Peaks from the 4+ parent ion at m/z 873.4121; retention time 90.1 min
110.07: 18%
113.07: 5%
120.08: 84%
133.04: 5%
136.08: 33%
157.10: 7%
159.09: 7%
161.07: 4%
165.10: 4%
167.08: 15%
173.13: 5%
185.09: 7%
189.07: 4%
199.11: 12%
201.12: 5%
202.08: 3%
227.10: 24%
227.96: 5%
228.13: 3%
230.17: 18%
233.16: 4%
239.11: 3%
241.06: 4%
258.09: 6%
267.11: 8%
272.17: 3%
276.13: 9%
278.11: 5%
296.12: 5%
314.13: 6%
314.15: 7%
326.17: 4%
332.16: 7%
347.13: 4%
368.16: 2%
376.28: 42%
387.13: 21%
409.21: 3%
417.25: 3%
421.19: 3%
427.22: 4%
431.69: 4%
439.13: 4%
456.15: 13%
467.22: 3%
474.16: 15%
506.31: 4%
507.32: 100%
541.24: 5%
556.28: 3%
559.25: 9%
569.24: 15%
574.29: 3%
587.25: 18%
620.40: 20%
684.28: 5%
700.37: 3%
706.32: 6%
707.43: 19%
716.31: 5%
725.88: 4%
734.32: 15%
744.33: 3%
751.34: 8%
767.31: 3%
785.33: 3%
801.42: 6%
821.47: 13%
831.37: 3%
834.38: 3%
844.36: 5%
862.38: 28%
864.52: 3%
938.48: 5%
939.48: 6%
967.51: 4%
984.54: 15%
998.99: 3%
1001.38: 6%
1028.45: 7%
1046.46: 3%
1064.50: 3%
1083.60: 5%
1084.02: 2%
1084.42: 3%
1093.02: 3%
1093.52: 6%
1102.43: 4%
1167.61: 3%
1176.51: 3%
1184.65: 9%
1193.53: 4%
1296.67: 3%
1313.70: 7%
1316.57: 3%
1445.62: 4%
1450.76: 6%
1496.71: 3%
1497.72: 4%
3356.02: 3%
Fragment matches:
| m/z | ion |
|---|---|
| 376.28 | y1+ +K(tmt) |
| 507.32 | y2+ +M |
| 620.40 | y3+ +I |
| 707.43 | y4+ +S |
| 821.47 | y5+ +N |
| 984.54 | y6+ +Y |
| 1083.60 | y7+ +V |
| 1184.65 | y8+ +T |
| 1313.70 | y9+ +E |
| 1450.76 | y10+ +H |
| 725.88 | y10++ |
| 998.99 | y15++ |
| 1064.50 | y16++ +M |
| 1093.02 | y17++ +G |
| 258.09 | b2+ +C(cam)P |
| 387.13 | b3+ +E |
| 474.16 | b4+ +S |
| 587.25 | b5+ +L |
| 734.32 | b6+ +F |
| 862.38 | b7+ +Q |
| 1046.46 | b9+ +PS |
| 1193.53 | b10+ +F |
| 967.51 | y6-NH3+ |
| 1296.67 | y9-NH3+ |
| 1084.02 | y17-H2O++ |
| 456.15 | b4-H2O+ |
| 569.24 | b5-H2O+ |
| 716.31 | b6-H2O+ |
| 844.36 | b7-H2O+ |
| 1028.45 | b9-H2O+ |
| 1176.51 | b10-NH3+ |
| 133.04 | a1+ |
| 559.25 | a5+ |
| 706.32 | a6+ |
| 834.38 | a7+ |
| 157.10 | int. PS-CO |
| 161.07 | int. GM-CO |
| 167.08 | int. PS-H2O |
| 173.13 | int. SL-CO |
| 185.09 | int. PS |
| 189.07 | int. GM |
| 199.11 | int. PE-CO |
| 201.12 | int. SL |
| 202.08 | int. NS |
| 227.10 | int. PE |
| 239.11 | int. HE-CO |
| 267.11 | int. HE |
| 276.13 | int. FQ |
| 278.11 | int. YN |
| 296.12 | int. PES-H2O |
| 314.13 | int. PES |
| 314.15 | int. PSF-H2O |
| 332.16 | int. PSF |
| 368.16 | int. HET |
| 427.22 | int. PESL |
| 467.22 | int. HETV |
| 574.29 | int. PESLF |
| 110.07 | imm(H) |
| 120.08 | imm(F) |
| 136.08 | imm(Y) |
| 230.17 | intact tag |
| 1093.52 | y17++ M+1 |
Leading candidate: C(cam)PESLFQPSFLGMESC(cam)GIHETVYNSIMK(tmt), probability 99%
Monoisotopic mass: 3489.6280 Da
Bond coverage: 21 of 27
Observed mass: 3489.619 Da

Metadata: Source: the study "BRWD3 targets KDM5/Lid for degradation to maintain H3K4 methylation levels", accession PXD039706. Species sampled: Drosophila melanogaster. Recorded for this sample: material: embryos; time: 18-24 h after egg laying; extract: anti-HA immunoprecipitation; mixed conditions: BRWD3-HA IP and Oregon-R control IP, 3 replicates each. Proteolysis was carried out with trypsin. Instrument: Orbitrap Fusion; fragmentation: HCD.